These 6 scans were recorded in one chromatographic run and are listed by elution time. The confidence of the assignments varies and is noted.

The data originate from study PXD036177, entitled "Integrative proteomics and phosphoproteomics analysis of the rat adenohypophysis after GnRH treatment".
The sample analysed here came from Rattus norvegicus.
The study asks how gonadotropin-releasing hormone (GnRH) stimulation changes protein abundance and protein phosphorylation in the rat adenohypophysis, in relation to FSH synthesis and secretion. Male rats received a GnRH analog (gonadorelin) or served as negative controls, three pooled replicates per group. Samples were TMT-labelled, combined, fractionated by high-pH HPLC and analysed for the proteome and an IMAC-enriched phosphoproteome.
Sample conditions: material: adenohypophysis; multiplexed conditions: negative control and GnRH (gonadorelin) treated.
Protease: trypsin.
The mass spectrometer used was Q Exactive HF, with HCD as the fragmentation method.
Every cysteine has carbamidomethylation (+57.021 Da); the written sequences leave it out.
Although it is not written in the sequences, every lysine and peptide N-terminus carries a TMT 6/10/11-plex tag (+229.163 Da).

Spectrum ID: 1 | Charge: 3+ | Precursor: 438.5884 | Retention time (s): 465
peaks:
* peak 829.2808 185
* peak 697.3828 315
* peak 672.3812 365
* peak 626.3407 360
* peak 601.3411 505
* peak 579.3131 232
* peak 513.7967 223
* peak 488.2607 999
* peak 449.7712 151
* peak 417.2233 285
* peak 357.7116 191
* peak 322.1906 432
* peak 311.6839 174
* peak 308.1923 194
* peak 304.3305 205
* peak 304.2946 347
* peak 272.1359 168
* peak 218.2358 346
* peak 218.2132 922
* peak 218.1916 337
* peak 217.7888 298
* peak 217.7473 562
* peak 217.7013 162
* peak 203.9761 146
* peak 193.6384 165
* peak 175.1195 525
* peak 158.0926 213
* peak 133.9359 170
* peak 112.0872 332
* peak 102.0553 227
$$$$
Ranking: no confident match

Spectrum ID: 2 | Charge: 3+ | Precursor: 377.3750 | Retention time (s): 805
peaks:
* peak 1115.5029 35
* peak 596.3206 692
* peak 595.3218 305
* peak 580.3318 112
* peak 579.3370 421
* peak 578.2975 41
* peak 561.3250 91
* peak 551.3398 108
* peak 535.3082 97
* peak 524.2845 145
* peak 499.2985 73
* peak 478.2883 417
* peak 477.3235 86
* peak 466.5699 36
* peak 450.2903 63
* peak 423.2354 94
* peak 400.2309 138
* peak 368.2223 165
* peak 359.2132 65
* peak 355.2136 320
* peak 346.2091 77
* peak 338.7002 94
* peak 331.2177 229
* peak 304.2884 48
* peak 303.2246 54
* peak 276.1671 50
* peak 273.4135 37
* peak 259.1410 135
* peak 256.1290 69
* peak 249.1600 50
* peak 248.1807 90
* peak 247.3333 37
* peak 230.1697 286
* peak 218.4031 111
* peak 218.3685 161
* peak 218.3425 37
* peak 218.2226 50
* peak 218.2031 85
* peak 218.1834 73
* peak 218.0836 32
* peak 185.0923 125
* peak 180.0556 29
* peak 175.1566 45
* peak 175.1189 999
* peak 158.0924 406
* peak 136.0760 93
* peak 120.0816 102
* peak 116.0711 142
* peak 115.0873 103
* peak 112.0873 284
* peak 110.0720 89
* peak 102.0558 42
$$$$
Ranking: none found

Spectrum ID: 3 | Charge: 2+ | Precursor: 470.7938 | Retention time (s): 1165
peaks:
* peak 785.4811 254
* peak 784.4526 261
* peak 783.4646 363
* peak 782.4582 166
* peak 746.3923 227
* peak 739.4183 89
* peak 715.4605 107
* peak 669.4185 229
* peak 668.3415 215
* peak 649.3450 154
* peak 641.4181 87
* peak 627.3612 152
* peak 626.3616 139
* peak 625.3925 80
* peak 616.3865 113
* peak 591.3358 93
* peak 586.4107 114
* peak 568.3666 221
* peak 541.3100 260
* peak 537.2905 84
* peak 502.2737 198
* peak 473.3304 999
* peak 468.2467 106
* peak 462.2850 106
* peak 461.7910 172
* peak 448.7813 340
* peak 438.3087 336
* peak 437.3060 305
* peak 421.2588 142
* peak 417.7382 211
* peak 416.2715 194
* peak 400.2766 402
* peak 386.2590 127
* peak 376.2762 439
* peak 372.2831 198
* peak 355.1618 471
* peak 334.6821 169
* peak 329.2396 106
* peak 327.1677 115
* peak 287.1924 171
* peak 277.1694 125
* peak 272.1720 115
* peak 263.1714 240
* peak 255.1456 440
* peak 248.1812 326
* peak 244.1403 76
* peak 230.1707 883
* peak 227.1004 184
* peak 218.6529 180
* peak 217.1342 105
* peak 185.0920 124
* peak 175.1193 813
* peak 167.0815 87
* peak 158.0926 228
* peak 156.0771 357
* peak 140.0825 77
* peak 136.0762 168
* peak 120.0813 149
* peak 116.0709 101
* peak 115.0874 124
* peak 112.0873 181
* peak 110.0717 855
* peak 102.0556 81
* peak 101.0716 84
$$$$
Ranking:
  GIPATPR 0.50
Labelled peaks: 112.0873 = imm(R-NH3) | 158.0926 = y(1)-NH3 | 175.1193 = y(1) | 230.1707 = intact tag | 255.1456 = y(2)-NH3 | 272.1720 = y(2) | 287.1924 = b(1) | 372.2831 = a(2) | 400.2766 = b(2) | 461.7910 = p-H2O++ | 462.2850 = p-NH3++ | 541.3100 = y(5) | 568.3666 = b(4) | 641.4181 = a(5) | 669.4185 = b(5)

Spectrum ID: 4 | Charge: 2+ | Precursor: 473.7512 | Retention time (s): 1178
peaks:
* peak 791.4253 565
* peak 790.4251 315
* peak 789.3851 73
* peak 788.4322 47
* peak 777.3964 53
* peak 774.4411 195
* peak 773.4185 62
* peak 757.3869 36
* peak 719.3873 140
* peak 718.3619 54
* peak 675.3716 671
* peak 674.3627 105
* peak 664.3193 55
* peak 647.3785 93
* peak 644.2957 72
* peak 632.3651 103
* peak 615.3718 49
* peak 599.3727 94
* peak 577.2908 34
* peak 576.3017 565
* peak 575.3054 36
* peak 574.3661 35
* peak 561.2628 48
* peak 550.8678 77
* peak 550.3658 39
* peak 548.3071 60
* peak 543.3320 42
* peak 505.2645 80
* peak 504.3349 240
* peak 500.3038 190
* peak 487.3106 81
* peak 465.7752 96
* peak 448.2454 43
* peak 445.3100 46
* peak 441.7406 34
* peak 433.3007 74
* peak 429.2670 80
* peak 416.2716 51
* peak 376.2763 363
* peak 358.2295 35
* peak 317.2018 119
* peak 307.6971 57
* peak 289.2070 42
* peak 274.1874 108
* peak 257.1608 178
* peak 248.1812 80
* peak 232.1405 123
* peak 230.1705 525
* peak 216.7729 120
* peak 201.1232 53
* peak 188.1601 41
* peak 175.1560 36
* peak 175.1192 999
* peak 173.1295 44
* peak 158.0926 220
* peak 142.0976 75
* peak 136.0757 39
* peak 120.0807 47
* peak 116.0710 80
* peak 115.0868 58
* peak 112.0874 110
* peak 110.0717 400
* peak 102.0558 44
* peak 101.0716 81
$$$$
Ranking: not identified

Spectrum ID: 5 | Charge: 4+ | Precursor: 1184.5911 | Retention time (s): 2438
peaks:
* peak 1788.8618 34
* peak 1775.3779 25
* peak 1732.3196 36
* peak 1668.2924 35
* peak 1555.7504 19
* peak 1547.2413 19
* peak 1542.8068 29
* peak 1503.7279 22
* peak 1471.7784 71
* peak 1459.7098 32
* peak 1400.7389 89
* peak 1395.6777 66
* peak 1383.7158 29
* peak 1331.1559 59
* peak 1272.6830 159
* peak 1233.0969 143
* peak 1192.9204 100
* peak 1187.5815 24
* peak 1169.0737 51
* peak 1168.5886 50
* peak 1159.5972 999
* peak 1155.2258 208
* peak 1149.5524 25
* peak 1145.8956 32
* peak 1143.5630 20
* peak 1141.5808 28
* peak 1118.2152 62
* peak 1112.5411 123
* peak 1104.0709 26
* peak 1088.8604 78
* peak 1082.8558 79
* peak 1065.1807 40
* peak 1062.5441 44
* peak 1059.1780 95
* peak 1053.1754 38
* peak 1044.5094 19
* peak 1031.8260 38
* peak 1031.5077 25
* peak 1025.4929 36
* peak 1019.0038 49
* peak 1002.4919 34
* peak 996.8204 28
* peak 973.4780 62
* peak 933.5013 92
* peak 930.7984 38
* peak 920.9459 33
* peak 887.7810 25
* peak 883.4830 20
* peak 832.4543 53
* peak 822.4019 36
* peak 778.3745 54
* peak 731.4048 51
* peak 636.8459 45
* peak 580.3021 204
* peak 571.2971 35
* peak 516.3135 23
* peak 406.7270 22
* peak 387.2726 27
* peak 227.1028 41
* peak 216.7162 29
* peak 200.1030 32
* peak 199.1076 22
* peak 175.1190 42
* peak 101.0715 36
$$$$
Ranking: not identified

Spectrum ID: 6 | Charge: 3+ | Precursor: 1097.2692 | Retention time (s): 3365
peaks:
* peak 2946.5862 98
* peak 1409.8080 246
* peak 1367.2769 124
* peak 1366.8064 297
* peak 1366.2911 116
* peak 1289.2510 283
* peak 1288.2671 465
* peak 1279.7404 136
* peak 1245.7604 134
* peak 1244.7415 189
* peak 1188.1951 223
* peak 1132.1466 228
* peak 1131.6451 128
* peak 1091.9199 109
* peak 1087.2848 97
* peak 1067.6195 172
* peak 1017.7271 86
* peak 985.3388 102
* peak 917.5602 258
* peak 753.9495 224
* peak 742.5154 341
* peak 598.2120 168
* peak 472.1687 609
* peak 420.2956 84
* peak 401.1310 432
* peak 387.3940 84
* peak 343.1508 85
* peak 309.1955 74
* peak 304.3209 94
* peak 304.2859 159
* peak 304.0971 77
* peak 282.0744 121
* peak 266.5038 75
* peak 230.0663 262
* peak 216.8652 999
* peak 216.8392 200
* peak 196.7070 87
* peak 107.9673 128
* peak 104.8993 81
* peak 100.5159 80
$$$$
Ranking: unknown